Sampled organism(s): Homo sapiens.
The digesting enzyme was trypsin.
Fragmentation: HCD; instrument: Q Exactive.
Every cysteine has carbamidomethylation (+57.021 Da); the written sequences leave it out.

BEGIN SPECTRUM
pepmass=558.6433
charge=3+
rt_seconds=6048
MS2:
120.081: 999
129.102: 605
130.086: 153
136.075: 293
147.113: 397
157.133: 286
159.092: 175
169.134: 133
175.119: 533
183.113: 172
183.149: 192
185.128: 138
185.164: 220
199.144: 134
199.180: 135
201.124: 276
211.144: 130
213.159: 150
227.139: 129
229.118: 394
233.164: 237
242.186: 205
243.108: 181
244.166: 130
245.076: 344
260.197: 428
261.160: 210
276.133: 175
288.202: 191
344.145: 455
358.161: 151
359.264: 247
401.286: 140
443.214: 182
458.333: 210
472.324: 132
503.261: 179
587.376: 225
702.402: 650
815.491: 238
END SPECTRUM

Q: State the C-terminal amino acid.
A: Lysine [K].

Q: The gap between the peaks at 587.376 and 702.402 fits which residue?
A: The gap is 115.026, which matches aspartate (D), residue mass 115.027.

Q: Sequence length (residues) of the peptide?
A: A total of 15 residues.

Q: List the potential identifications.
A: IFQNLDGALDEVVLK (confidence 0.99)

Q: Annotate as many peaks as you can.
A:
  120.081 imm F
  129.102 y1-H2O
  130.086 y1-NH3
  147.113 y1
  233.164 a2
  242.186 y2-H2O
  260.197 y2
  261.160 b2
  344.145 int. DEV
  358.161 int. LDE
  359.264 y3
  443.214 int. DEVV
  458.333 y4
  503.261 b4
  587.376 y5
  702.402 y6
  815.491 y7

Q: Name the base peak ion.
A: The peak at m/z 120.081 is assigned to imm F, which represents the immonium ion of phenylalanine.

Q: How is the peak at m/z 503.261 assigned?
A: Assignment for m/z 503.261: b4, i.e. the first 4 residues (IFQN), charge 1+.